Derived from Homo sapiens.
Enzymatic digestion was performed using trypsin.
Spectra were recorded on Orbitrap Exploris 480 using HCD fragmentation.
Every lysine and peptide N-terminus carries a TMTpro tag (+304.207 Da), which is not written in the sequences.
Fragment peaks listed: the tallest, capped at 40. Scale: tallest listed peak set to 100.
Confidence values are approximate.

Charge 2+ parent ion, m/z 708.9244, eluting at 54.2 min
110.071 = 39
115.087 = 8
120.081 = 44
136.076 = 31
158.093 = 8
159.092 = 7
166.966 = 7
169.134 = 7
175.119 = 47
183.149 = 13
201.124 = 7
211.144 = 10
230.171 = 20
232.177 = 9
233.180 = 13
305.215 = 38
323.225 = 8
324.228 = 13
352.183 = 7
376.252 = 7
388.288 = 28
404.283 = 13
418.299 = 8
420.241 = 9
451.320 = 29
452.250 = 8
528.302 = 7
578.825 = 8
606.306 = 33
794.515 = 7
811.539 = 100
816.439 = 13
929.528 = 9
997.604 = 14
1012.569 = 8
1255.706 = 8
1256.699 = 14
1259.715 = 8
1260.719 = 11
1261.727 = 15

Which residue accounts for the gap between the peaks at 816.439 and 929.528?
Peak-to-peak difference 113.089; matches leucine or isoleucine (L/I), residue mass 113.084.

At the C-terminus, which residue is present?
R (arginine).

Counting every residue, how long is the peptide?
The peptide has 10 residues.

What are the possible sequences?
- DADPILISLR - 99%

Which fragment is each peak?
158.09	y1-NH3
175.12	y1
305.22	whole tag
324.23	internal-PIL
420.24	b1
606.31	b3
794.52	y7-NH3
811.54	y7
816.44	b5
929.53	b6
997.60	y9

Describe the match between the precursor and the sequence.
Calculated m/z 708.9227 implies an error of +2.4 ppm.

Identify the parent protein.
Coronin-1B (CORO1B, Q9BR76), residues 384 to 393.